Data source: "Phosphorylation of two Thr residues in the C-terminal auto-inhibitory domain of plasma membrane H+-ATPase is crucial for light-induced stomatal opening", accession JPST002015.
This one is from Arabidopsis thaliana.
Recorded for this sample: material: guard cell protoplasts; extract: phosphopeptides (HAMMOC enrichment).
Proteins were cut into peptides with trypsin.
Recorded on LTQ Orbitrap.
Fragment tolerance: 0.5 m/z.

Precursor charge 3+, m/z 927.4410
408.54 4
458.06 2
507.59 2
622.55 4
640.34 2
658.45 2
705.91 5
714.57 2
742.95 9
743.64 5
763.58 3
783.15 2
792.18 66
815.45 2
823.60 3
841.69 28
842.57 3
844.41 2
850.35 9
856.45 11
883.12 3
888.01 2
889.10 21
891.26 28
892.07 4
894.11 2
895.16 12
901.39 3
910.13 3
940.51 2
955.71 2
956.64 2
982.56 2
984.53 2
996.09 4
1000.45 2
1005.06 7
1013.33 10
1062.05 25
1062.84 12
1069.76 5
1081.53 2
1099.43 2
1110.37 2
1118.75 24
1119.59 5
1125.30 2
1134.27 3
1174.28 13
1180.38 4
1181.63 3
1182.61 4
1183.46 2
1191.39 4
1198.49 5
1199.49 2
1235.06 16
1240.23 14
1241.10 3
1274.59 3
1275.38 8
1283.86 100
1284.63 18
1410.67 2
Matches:
1. TLSDQLNEVVVGDS[Phospho]DDVVSSNVRPR (leaning, 75%)
2. TLSDQLNEVVVGDSDDVVSS[Phospho]NVRPR (doubtful, 10%)
3. TLSDQLNEVVVGDSDDVVS[Phospho]SNVRPR (doubtful, 10%)
Too few site-determining ions to place the modification firmly.
Peaks accounted for, taking the likeliest candidate:
1283.86: y23^2
792.18: y14^2
841.69: y15^2
891.26: y16^2
1062.05: y19^2
1118.75: y20^2 or b21-H2O^2
1235.06: y23-H3PO4^2
1240.23: y22^2
895.16: prec-H3PO4^3
856.45: y23^3
1013.33: y19-H3PO4^2 or y9
742.95: y14-H3PO4^2
1005.06: y18^2
1198.49: b11
1069.76: y20-H3PO4^2
705.91: y12^2
1182.61: y21^2
622.55: y11^2
1181.63: b11-NH3
901.39: b8
763.58: y13^2
1081.53: b10-H2O
714.57: y13-H3PO4^2
1199.49: b11 isotope
640.34: b6-H2O
940.51: y17^2
1000.45: b9
1099.43: b10
1410.67: y12
815.45: y7